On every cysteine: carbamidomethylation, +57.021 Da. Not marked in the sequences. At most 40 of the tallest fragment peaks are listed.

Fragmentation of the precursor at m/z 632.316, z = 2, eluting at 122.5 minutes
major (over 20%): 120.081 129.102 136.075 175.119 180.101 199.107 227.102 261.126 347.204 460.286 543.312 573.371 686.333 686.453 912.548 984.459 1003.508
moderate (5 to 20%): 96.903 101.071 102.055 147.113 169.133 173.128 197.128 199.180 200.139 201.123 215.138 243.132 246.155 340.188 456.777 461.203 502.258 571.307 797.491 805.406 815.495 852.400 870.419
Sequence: LM(ox)PTFDPDIAK
ID confidence: very likely
Mods: oxidation on M2 | Chemical formula: C57H90N12O18S | Explained intensity: 22% | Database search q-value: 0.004 | Residues whose order the peaks leave open: L1-M2, P3-T4, F5-D6, P7-A10
Peak labels: 120.081 -> imm. F, 129.102 -> y1-H2O, 147.113 -> y1, 197.128 -> b2-CH4SO, 201.123 -> y2-NH3, 261.126 -> b2, 502.258 -> y9^2+, 543.312 -> y5, 805.406 -> y7, 1003.508 -> y9
Likely also present: AKLEEDPSNPELILTAR (3+, m/z 632.67): 175.119 -> y1, 200.139 -> b2, 246.155 -> y2, 347.204 -> y3, 460.286 -> y4, 571.307 -> b5, 573.371 -> y5, 686.333 -> b6, 686.453 -> y6, 815.495 -> y7, 870.419 -> b8, 912.548 -> y8, 984.459 -> b9

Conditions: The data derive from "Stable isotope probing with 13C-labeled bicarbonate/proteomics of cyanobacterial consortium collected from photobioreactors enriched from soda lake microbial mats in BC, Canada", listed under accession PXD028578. Sample source (organism): Phormidium sp. OSCR. Sample conditions: material: cell pellet; treatment: 13C-bicarbonate (2% 13C); setting: stirred photobioreactor, 16:8 h light:dark. The digest was prepared with trypsin. Which instrument and fragmentation? Q Exactive and HCD.